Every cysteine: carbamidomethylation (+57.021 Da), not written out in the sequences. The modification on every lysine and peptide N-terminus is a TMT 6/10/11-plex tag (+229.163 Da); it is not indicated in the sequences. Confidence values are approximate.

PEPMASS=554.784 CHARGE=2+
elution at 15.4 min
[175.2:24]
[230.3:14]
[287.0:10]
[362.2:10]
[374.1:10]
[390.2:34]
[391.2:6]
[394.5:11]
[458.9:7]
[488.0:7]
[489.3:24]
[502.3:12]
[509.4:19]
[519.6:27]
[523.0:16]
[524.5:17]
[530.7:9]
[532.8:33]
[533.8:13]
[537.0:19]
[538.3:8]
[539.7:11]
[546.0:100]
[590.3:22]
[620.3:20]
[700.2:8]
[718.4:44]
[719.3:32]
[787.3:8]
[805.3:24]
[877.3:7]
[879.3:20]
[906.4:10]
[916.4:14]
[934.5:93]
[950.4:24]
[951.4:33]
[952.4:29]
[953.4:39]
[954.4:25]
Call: CVTQSER
Est. probability: 99%
PTMs: only the fixed ones
Monoisotopic mass: 1107.5545 Da
Bond coverage: 6 of 6
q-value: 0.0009
Order not shown by the fragments: none
What each peak is: 175.2 (y1) | 362.2 (a1) | 374.1 (y3-NH3) | 390.2 (b1) | 391.2 (y3) | 489.3 (b2) | 502.3 (y4-NH3) | 546.0 (parent-H2O^2) | 590.3 (b3) | 620.3 (y5) | 700.2 (b4-H2O) | 718.4 (b4) | 719.3 (y6) | 787.3 (b5-H2O) | 805.3 (b5) | 916.4 (b6-H2O) | 934.5 (b6)

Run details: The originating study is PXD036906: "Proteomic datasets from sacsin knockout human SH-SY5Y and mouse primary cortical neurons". Organism of origin: Mus musculus. Lysates acetone precipitated, reduced, alkylated, trypsin digested, TMT labelled and mixed, high pH reversed-phase fractionated into 24 concatenated fractions; nanoLC C18 on Orbitrap Fusion Lumos in SPS-MS3 mode. Peptides were produced with trypsin as the protease. Fragmentation method: CID. Fragment masses are of low resolution, good to about 0.5 m/z.